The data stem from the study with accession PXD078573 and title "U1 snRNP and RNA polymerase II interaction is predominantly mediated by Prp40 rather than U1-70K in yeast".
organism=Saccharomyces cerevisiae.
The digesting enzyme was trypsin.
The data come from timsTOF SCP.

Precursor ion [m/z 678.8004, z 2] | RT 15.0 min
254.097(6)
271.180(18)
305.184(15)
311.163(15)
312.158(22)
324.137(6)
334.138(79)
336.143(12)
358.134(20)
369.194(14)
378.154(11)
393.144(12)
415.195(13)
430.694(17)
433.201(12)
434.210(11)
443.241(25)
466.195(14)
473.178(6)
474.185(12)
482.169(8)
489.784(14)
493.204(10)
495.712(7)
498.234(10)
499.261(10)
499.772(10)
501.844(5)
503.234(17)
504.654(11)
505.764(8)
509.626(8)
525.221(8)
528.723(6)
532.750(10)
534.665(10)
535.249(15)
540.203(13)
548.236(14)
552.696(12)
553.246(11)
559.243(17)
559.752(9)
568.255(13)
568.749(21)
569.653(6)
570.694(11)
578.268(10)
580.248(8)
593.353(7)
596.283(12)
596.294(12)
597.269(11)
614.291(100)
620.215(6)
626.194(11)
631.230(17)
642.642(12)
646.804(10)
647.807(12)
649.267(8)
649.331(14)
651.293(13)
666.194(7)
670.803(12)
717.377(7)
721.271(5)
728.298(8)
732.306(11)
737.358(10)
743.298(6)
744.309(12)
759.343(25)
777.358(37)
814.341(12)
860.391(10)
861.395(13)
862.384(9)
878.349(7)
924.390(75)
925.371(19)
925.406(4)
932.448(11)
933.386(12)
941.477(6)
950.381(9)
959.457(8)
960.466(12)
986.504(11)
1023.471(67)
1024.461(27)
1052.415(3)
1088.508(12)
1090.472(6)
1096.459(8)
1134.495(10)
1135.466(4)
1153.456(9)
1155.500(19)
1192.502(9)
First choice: GFEVM[+15.9949]YN[+0.9840]GHTGK [confident, 98%]
PTMs: oxidation on M5 and deamidation on N7 | Elemental formula: C59H85N15O20S | Cleavages seen: 7 of 11 | From protein: DNA-directed RNA polymerase II subunit RPB2 (RPB2, P08518) | Protein positions: 1068-1079 | Protein's organism: Saccharomyces cerevisiae | Precursor neutral mass: 1355.586 Da | Order not fixed by the main ion series: G1-E3, G8-H9, G11-K12
Fragment assignments: 614.29 (y_6); 334.14 (b_3); 924.39 (y_8); 1023.47 (y_9); 777.36 (y_7); 759.34 (y_7-H2O); 503.23 (y_9-H2O++); 305.18 (y_3); 415.20 (b_4-H2O); 596.28 (y_6-H2O); 1088.51 (y_10-CH4SO); 433.20 (b_4); 597.27 (y_6-NH3); 646.80 (precursor-CH4SO++); 499.26 (y_5); 860.39 (y_8-CH4SO); 1134.50 (y_10-H2O); 1153.46 (b_10); 959.46 (y_9-CH4SO); 580.25 (b_5); 743.30 (b_6); 473.18 (internal YN[+0.9840]GH); 1135.47 (b_10-H2O); 1052.42 (b_9)